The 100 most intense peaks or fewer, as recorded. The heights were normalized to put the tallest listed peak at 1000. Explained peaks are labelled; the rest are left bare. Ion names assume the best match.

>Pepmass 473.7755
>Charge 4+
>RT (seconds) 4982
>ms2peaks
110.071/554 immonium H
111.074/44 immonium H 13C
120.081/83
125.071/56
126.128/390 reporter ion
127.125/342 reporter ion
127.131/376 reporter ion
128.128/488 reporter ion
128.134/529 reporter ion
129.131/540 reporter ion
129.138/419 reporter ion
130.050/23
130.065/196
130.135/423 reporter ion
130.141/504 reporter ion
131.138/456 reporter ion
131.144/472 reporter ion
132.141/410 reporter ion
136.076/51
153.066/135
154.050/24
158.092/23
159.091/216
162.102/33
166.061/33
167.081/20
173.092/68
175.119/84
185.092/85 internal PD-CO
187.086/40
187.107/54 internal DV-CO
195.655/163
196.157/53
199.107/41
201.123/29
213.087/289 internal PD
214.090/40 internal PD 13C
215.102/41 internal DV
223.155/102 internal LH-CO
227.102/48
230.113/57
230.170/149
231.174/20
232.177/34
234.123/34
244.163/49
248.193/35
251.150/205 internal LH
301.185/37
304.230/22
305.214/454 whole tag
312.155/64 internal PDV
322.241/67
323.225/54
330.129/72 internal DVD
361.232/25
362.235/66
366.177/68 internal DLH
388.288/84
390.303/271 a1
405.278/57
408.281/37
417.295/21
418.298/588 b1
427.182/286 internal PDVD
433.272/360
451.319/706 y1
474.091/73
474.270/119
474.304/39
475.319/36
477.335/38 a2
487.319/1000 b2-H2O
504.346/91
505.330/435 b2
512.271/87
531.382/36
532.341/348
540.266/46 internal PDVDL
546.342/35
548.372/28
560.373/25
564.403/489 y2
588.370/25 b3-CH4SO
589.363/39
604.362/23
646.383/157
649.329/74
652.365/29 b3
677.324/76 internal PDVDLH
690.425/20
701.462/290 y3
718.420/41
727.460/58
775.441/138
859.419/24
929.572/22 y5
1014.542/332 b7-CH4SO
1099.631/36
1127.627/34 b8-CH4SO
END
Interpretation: [TMTpro]-ISM[Oxidation]PDVDLHIK[TMTpro]
Probability: 0.50
Runners-up: [TMTpro]-ISM[Oxidation]PDVDLHLK[TMTpro], 0.50
Leucine and isoleucine cannot be told apart here.

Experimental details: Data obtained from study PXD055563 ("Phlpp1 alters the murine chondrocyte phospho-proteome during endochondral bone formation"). The sample was taken from Mus musculus. The sample: material: chondrocytes; extract: total protein (unenriched); fraction: 06. Protein cleavage by trypsin. The mass spectrometer used for acquisition was Orbitrap Fusion Lumos.